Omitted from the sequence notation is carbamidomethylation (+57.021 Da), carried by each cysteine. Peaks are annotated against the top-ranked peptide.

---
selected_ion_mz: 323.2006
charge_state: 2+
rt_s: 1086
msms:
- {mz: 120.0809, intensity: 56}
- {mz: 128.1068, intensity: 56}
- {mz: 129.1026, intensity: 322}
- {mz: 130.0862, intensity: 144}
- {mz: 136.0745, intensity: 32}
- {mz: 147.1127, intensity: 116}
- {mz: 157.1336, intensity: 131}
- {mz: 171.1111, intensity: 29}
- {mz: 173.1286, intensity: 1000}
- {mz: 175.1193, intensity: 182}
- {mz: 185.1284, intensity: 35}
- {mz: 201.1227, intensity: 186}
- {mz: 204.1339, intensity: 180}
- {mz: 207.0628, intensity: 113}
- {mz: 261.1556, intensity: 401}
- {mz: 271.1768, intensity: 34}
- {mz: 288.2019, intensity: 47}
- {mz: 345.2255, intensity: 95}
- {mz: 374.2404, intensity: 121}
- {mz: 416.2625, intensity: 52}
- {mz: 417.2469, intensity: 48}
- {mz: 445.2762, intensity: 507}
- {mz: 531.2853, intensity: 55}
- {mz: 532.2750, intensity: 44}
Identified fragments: 147.1127 [y1], 204.1339 [y2], 261.1556 [y3], 374.2404 [y4], 445.2762 [y5], 201.1227 [b2], 129.1026 [y1-H2O], 130.0862 [y1-NH3], 173.1286 [a2], 157.1336 [internal-LA-CO], 171.1111 [internal-LG], 185.1284 [internal-LA]
Proposed peptide: SLALGGK (prob. 98%)
Chemical formula: C28H52N8O9
Mass error: +1.4 ppm
Intensity explained: 80%
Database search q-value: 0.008
Protein's organism: Homo sapiens
Observed mass: 644.387 Da

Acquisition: Source organism: Homo sapiens. The sample: strain: Hep3B; material: nuclear extract; genotype: stable Flag-OTUD5 overexpression; treatment: bait: Flag-OTUD5; medium: DMEM with 10% FBS; extract: anti-Flag M2 immunoprecipitation. Digest: trypsin. Instrument = Q Exactive HF; fragmentation = HCD.